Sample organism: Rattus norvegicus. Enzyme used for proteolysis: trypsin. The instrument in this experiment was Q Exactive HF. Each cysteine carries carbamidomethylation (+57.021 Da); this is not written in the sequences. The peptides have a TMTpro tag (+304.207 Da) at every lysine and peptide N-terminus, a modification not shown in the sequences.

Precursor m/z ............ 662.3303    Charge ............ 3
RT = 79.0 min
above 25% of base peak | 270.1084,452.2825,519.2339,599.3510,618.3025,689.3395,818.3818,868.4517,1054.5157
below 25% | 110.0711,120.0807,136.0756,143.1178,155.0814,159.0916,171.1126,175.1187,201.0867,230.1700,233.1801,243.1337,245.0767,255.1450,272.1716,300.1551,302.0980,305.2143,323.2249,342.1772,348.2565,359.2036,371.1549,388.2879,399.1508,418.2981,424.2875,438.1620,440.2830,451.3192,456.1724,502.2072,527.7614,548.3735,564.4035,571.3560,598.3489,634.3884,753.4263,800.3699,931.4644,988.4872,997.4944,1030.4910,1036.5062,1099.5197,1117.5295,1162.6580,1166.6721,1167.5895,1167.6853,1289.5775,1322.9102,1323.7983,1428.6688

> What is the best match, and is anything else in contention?
FFPGDEGLEAVCSPR
P(correct): 0.99

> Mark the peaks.
immonium F	120.0807
internal GL-28	143.1178
internal PG	155.0814
internal GL	171.1126
y1	175.1187
internal EA	201.0867
internal LE	243.1337
internal DE	245.0767
y2-17	255.1450
internal PGD	270.1084
y2	272.1716
internal EGL	300.1551
internal GDE	302.0980
intact tag	305.2143
y3-17	342.1772
y3	359.2036
internal PGDE	399.1508
a1	424.2875
b1	452.2825
internal PGDEG	456.1724
y4-17	502.2072
y4	519.2339
a2	571.3560
b2	599.3510
y5	618.3025
y6	689.3395
b4	753.4263
y7-18	800.3699
y7	818.3818
b5	868.4517
y8	931.4644
y9	988.4872
b6	997.4944
b7-18	1036.5062
b7	1054.5157
y10-18	1099.5197
y10	1117.5295
b8	1167.5895
y12	1289.5775

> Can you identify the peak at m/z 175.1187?
That peak, m/z 175.1187, is y1: the last residue (R), charge 1+.

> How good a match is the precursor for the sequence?
The m/z calculates to 662.3301, so the error is +0.3 ppm.